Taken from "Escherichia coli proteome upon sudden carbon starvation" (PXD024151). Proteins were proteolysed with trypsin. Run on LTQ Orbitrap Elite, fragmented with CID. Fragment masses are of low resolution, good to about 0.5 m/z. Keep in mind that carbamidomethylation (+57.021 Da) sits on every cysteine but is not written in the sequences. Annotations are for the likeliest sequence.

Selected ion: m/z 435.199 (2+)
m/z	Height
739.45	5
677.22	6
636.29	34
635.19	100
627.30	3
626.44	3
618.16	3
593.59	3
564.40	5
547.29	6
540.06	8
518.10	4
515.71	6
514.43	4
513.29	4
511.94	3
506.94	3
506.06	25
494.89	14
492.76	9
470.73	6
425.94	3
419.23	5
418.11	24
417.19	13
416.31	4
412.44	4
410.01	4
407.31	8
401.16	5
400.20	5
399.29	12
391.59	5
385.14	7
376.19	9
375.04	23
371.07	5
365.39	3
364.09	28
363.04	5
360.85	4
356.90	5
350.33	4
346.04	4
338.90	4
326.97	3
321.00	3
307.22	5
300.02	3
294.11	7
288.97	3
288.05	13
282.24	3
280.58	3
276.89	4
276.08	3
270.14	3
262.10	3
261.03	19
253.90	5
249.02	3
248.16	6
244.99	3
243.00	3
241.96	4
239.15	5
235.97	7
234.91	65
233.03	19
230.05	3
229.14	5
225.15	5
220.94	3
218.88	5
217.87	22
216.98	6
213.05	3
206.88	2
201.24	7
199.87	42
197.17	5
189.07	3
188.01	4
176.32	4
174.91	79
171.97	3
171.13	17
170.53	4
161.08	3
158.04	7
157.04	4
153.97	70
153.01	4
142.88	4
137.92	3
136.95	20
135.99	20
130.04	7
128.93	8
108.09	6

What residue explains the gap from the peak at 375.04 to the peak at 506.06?
For a gap of 131.02, the match is methionine (M), with residue mass 131.04.

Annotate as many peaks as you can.
174.91 → y1 +R
288.05 → y2 +L
375.04 → y3 +S
506.06 → y4 +M
635.19 → y5 +E
234.91 → b2 +SM(ox)
364.09 → b3 +E
494.89 → b4 +M
618.16 → y5-NH3
216.98 → b2-H2O
217.87 → b2-NH3
346.04 → b3-H2O
206.88 → a2
506.94 → y4 isotope
636.29 → y5 isotope

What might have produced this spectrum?
SM(ox)EMSLR, 0.99